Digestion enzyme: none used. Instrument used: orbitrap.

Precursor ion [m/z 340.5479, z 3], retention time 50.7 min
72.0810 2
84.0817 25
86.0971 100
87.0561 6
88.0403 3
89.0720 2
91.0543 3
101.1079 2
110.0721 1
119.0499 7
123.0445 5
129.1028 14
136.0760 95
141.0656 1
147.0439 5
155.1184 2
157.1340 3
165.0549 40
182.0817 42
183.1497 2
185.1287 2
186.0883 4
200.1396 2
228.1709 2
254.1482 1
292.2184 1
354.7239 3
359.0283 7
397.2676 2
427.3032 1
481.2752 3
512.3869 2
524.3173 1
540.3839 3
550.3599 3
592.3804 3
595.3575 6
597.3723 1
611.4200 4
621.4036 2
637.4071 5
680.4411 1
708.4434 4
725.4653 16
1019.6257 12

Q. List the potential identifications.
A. KVKAIANLY
Est. probability: 0.99

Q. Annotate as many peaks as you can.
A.
182.0817 → y1
228.1709 → b2
427.3032 → b4
540.3839 → b5
611.4200 → b6
725.4653 → b7
708.4434 → b7-NH3
354.7239 → b7-NH3++
101.1079 → a1
1019.6257 → parent
157.1340 → internal AI-CO
185.1287 → internal AI
186.0883 → internal AN
200.1396 → internal KA
72.0810 → Imm-V
84.0817 → Imm-K-NH3
86.0971 → Imm-L/I
87.0561 → Imm-N
136.0760 → Imm-Y

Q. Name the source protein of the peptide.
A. Ran GTPase-activating protein 1 (RANGAP1, P46060), residues 528 to 536.

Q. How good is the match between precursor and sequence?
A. Theoretical m/z = 340.5464, thus error = +4.3 ppm.